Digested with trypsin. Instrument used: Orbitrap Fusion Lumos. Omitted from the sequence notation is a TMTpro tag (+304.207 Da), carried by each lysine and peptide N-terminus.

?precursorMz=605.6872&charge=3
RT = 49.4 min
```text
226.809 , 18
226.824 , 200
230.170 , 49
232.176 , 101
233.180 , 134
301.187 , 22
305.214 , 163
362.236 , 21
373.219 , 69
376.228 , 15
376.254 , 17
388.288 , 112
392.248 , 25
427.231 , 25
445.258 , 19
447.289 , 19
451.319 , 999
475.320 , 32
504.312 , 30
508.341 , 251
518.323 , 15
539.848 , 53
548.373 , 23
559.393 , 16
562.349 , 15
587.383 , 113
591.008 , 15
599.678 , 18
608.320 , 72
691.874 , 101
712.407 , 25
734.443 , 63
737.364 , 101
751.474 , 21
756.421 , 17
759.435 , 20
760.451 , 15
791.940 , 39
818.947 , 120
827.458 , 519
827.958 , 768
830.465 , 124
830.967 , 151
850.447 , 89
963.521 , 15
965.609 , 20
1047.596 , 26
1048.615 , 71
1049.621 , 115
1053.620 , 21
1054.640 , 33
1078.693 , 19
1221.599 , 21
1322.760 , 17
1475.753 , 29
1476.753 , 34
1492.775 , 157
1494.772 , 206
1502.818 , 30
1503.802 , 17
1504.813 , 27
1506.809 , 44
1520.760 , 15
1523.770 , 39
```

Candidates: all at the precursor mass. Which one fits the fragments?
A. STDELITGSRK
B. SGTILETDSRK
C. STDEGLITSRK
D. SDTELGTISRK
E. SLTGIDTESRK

Select A (STDELITGSRK). How many b and y ions match? 11 for A, 3 for B, 8 for C, 9 for D and 3 for E.

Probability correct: 0.99
Fragment ions: 305.21 cleaved tag, 392.25 b1, 451.32 y1, 539.85 y7^2, 599.68 prec-H2O^3, 608.32 b3, 712.41 y10^2, 734.44 y4-NH3, 737.36 b4, 751.47 y4, 850.45 b5, 965.61 y6, 1078.69 y7, 1322.76 y9